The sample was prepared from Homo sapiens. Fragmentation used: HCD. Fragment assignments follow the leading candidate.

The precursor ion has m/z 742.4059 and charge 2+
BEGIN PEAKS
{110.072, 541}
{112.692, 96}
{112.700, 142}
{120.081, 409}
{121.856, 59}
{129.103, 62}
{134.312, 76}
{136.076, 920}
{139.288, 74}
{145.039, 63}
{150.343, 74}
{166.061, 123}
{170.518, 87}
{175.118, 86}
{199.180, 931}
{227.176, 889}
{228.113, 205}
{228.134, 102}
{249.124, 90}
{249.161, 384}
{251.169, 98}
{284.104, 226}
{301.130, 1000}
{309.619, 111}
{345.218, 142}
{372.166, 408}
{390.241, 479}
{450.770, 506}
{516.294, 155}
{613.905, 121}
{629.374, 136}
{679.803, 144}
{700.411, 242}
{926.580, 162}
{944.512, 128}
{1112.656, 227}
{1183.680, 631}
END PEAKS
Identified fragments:
y(1): 175.118
y(4): 516.294
y(5): 629.374
y(6): 700.411
y(8): 926.580
y(11): 1183.680
b(2): 301.130
b(3): 372.166
internal-LL-CO: 199.180
internal-LL: 227.176
internal-LN: 228.134
Imm-H: 110.072
Imm-Y: 136.076
Suggested sequence: YHAGELLALLNNR
Est. probability: 99%
Runners-up: none
Modified residues: none
Monoisotopic mass: 1482.7943 Da
Precursor error: +2.0 ppm
Share of listed intensity explained: 60%
Backbone bonds with an ion: 7 of 12
Taxon: Homo sapiens
Observed mass: 1482.797 Da
Stretches of unproven order: Y1-H2, G4-E5, L10-N12